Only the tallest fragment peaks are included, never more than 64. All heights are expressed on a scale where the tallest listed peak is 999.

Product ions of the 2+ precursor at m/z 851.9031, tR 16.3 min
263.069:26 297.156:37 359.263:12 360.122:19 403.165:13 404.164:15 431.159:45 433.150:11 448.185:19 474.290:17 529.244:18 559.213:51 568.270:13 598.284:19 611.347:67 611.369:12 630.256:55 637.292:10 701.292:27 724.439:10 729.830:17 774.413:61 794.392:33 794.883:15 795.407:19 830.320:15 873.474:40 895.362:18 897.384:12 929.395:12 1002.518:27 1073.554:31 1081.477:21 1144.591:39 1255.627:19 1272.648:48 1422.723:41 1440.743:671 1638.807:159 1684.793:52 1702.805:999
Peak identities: 359.263 -> y3, 474.290 -> y4, 611.347 -> y5, 774.413 -> y6, 873.474 -> y7, 1002.518 -> y8, 1073.554 -> y9, 1144.591 -> y10, 1272.648 -> y11, 1440.743 -> y13, 794.392 -> y14^2+, 263.069 -> b2, 360.122 -> b3, 431.159 -> b4, 559.213 -> b5, 630.256 -> b6, 701.292 -> b7, 830.320 -> b8, 929.395 -> b9, 1255.627 -> y11-NH3, 1422.723 -> y13-H2O, 637.292 -> b7-CH4SO, 403.165 -> a4, 1702.805 -> precursor, 297.156 -> int. PAQ, 568.270 -> int. PAQAAE
Top candidate: DM(ox)PAQAAEVYHDLVK
Match probability: 0.99
PTMs: oxidation on M2; Elemental formula: C74H115N19O25S; Calculated mass: 1701.8032 Da; Share of listed intensity explained: 85%; Protein match: Tetratricopeptide repeat protein (Amuc_1443, B2UKZ2); Location: 154-168; Observed mass: 1701.792 Da; Residues the ladder does not order: L13-K15

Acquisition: Sample from Akkermansia muciniphila ATCC BAA-835. The study asks how glycans shape growth and protein expression of Akkermansia muciniphila, Bifidobacterium breve and Bifidobacterium longum in monoculture and pairwise co-culture. Cultures were grown anaerobically for 24 h in BHI base medium alone or with glucose + N-acetylglucosamine, mucin or arabinoxylan, with three biological replicates each, and analysed by label-free proteomics. Experimental condition: strain: ATCC BAA-835; treatment: monoculture; medium: BHI base medium; material: cell pellet; time: 24 h. Digestion protease: trypsin. MS instrument: timsTOF Pro.